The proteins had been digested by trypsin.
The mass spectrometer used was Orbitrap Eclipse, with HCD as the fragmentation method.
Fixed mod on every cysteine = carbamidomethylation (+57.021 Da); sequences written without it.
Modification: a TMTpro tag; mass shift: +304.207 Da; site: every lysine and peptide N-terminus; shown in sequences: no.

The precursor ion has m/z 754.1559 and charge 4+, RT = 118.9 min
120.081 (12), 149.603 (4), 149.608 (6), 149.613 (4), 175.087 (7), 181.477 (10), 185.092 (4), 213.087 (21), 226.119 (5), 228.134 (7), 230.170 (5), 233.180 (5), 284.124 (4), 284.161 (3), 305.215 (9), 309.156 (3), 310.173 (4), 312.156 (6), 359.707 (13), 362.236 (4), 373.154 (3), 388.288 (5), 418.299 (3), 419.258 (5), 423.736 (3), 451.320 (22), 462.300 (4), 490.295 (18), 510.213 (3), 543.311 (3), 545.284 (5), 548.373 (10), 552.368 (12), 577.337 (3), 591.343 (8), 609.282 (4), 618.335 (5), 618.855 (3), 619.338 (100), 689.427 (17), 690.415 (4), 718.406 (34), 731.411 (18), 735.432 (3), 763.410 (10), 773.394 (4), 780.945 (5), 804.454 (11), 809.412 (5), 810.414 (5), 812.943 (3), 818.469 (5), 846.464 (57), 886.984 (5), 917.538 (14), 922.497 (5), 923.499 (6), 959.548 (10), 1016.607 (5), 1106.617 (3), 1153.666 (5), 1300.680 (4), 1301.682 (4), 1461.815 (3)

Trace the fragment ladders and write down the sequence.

In neutral form, the 4+ precursor at m/z 754.1559 has a mass of 3012.594 Da.

Reading the y ions from the C-terminus, with water plus a proton (19.018) as the start:
y1 451.320: +432.302 = K(+304.21)
y2 552.368: +101.048 = T
y3 689.427: +137.059 = H
y4 804.454: +115.027 = D
y5 917.538: +113.084 = L/I
y6 1016.607: +99.069 = V
y7 1153.666: +137.059 = H
From: last y ion; to: whole peptide (MH+); difference: 1859.94 = residues left unassigned

From a start of one proton (1.007), the b ions read from the N-terminal end:
b1 362.236: +361.229 = G with the terminal +304.21
b2 419.258: +57.022 = G
b3 490.295: +71.037 = A
b4 619.338: +129.043 = E
b5 718.406: +99.068 = V
b6 846.464: +128.058 = Q
b7 959.548: +113.084 = L/I
b8 1106.617: +147.069 = F

Joining the ladders at b 1106.617 and y 1153.666: 754.33 = residues left unassigned

Reading, N- to C-terminus: GGAEVQLF(754.33 Da)HVLDHTK (unresolved stretches are given as masses). Read L as L or I.

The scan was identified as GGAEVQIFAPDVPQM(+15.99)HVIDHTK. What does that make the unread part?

754.33: APDVPQM(+15.99), 754.332 by calculation
Calculated mass 3012.599 Da; observed 3012.594 Da.

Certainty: 99%
Annotated peaks: y1 = 451.320, y2 = 552.368, y3 = 689.427, y4 = 804.454, y5 = 917.538, y6 = 1016.607, y7 = 1153.666, y7²⁺ = 577.337, y10²⁺ = 763.410, y11²⁺ = 812.943, b1 = 362.236, b2 = 419.258, b3 = 490.295, b4 = 619.338, b5 = 718.406, b6 = 846.464, b7 = 959.548, b8 = 1106.617, y10-CH4SO = 1461.815, y10-CH4SO²⁺ = 731.411, y11-CH4SO²⁺ = 780.945, a3 = 462.300, a4 = 591.343, a5 = 690.415, a6 = 818.469, internal-PD-CO = 185.092, internal-PD = 213.087, internal-PQ = 226.119, internal-VQ = 228.134, internal-APD = 284.124, internal-PDV = 312.156, internal-PQM(+15.99) = 373.154, internal-PQM(+15.99)H = 510.213, internal-PQM(+15.99)HV = 609.282, F immonium = 120.081, intact tag = 305.215